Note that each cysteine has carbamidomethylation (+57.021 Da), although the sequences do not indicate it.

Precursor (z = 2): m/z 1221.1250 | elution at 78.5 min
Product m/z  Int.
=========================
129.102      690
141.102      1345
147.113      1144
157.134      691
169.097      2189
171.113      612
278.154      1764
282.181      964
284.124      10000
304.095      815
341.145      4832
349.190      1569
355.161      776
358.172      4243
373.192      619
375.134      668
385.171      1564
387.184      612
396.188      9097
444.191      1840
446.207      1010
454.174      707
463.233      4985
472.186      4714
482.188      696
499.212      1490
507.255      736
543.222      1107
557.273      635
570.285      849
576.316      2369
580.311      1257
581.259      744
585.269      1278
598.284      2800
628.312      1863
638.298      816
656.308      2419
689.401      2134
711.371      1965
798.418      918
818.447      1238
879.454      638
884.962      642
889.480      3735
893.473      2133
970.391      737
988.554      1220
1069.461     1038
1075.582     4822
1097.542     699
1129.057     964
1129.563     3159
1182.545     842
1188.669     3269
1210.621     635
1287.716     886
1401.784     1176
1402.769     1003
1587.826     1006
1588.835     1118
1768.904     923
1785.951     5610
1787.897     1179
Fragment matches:
  147.113 y1
  278.154 y2
  349.190 y3
  463.233 y4
  576.316 y5
  689.401 y6
  818.447 y7
  889.480 y8
  988.554 y9
  1075.582 y10
  1188.669 y11
  1401.784 y13
  1587.826 y15
  1785.951 y17
  893.473 y17++
  1129.057 y22++
  282.181 b3
  656.308 b7
  129.102 y1-H2O
  446.207 y4-NH3
  1768.904 y17-NH3
  884.962 y17-NH3++
  507.255 b6-H2O
  638.298 b7-H2O
  157.134 a2
  628.312 a7
  141.102 AP-CO internal
  169.097 AP internal
  171.113 VA internal
  284.124 PAN[Deamidated] internal
  304.095 N[Deamidated]GM internal
  341.145 PAN[Deamidated]G internal
  355.161 APAN[Deamidated] internal
  375.134 AN[Deamidated]GM internal
  385.171 PTGE internal
  472.186 PAN[Deamidated]GM internal
  499.212 PTGEN internal
  598.284 PTGENV internal
  1588.835 y15 isotope
Call: LAPAN[Deamidated]GMPTGENVISVAELINAMK 95%
PTMs: deamidation on N5 | Chemical formula: C105H177N27O35S2 | Calculated mass: 2440.2342 Da | Matched intensity: 69% | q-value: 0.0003 | Protein match: Mitochondrial proton/calcium exchanger protein (LETM1, O95202) | Position in protein: 635-658

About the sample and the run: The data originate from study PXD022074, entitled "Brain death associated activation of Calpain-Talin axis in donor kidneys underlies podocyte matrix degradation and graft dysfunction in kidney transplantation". Species: Homo sapiens. Sample conditions: run type: fraction series; material: kidney cortex biopsy, pooled; fraction: gel slice 09. Digestion of the proteins employed trypsin. Data acquired on Q Exactive HF.